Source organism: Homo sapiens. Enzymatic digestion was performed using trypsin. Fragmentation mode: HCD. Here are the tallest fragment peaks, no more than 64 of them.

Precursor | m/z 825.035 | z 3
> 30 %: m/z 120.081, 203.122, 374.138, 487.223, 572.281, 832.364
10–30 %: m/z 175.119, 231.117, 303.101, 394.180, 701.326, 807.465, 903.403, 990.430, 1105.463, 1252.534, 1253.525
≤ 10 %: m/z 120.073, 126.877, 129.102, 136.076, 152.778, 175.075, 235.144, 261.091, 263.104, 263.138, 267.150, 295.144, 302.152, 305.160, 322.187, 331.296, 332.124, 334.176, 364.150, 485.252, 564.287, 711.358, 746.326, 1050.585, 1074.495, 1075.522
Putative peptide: MVYVAFSEFFFDSAMESYFR (confidence 99%)
Modifications: none | Formula: C118H157N23O32S2 | Cleavages seen: 15 of 19 | Protein: Phospholipid transfer protein (PLTP, P55058) | Species: Homo sapiens | Measured neutral mass: 2472.083 Da | Order not fixed by the main ion series: M1-V2, V4-A5, S7-F9
Fragment ions: 175.12: y1, 322.19: y2, 485.25: y3, 572.28: y4, 701.33: y5, 832.36: y6, 903.40: y7, 990.43: y8, 1105.46: y9, 1252.53: y10, 231.12: b2, 394.18: b3, 564.29: b5, 711.36: b6, 1074.50: b9, 305.16: y2-17, 203.12: a2, 235.14: internal VY-28, 261.09: internal ME, 263.10: internal FD, 263.14: internal VY, 267.15: internal FF-28, 295.14: internal FF, 334.18: internal YVA, 364.15: internal FSE, 120.08: imm. F, 136.08: imm. Y